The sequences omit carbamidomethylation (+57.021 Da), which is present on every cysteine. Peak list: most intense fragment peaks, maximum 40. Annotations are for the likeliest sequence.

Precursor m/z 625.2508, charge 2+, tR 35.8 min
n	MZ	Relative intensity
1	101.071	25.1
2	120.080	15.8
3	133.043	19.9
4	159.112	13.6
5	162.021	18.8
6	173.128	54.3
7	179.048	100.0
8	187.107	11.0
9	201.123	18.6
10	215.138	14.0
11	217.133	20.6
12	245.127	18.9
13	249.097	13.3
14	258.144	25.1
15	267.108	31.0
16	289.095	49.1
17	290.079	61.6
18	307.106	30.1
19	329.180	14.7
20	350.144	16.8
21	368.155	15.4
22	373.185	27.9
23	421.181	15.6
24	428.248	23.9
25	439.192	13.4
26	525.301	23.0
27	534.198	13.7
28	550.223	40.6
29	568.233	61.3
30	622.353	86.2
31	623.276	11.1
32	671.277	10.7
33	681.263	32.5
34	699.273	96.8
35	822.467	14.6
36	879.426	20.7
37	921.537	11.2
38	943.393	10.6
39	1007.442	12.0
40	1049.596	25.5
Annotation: 179.05 y1+, 307.11 y2+, 267.11 b2+, 368.16 b3+, 439.19 b4+, 568.23 b5+, 699.27 b6+, 350.14 b6++, 943.39 b8+, 289.10 y2-H2O+, 290.08 y2-NH3+, 534.20 y4-NH3+, 249.10 b2-H2O+, 421.18 b4-H2O+, 550.22 b5-H2O+, 681.26 b6-H2O+, 671.28 a6+, 217.13 int. PF-CO, 245.13 int. PF, 373.19 int. PFQ, 101.07 imm. Q, 120.08 imm. F, 133.04 imm. C(cam)
Top hit: EHTAEMPFQC
Confidence: very high, 99%
PTMs: only the fixed ones
Precursor mass error: -2.6 ppm
Share of listed intensity explained: 65%
Cleavages seen: 7 of 9
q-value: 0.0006
Neutral mass: 1248.487 Da
Residues the ladder does not order: E1-H2, P7-F8

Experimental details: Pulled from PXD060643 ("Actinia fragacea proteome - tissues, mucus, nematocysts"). Species: Actinia fragacea. Conditions of this sample: extract: SDT buffer protein extract, trypsin digest. Protease used: trypsin. For these measurements the instrument was Q Exactive HF and fragmentation was done by HCD.